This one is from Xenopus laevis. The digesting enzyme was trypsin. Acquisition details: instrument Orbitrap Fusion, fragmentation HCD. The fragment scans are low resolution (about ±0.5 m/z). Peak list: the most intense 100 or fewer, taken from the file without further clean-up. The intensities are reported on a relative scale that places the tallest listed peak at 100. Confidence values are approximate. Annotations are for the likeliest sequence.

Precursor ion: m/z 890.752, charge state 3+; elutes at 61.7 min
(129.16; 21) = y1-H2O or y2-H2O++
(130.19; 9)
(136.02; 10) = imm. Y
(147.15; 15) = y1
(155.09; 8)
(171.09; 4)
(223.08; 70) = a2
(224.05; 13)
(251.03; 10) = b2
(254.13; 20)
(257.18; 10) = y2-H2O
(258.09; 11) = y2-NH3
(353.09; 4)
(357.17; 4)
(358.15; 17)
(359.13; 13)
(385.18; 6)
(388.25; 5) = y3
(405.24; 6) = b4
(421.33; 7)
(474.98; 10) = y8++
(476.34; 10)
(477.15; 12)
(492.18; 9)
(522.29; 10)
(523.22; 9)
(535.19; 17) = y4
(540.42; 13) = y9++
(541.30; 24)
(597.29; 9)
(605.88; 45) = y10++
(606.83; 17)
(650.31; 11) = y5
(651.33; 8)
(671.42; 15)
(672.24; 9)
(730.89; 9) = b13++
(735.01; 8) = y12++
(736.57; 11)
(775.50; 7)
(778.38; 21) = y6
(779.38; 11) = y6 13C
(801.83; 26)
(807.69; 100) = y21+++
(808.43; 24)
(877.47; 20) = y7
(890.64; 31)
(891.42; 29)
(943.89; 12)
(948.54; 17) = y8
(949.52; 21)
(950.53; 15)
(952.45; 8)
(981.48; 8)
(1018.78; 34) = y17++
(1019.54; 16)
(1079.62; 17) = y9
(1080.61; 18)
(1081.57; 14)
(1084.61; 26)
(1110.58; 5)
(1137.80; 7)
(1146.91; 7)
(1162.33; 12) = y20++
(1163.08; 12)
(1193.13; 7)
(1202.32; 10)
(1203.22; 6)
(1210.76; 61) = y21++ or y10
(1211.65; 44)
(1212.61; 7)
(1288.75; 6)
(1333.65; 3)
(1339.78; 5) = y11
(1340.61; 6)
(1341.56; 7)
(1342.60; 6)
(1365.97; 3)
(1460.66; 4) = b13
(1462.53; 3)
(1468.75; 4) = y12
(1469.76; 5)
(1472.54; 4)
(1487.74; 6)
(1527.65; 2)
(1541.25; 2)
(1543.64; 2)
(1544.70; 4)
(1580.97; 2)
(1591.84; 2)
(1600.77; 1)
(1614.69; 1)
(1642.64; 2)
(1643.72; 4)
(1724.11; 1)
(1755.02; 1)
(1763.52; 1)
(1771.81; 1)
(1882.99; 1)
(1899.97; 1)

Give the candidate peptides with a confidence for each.
SYPGVMHSTNQEEMMAVKDFLQK
Confidence: 0.99

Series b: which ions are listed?
b2, b4 and b13.

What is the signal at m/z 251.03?
Peak m/z 251.03 -> b2: the first 2 residues (SY), charge 1+.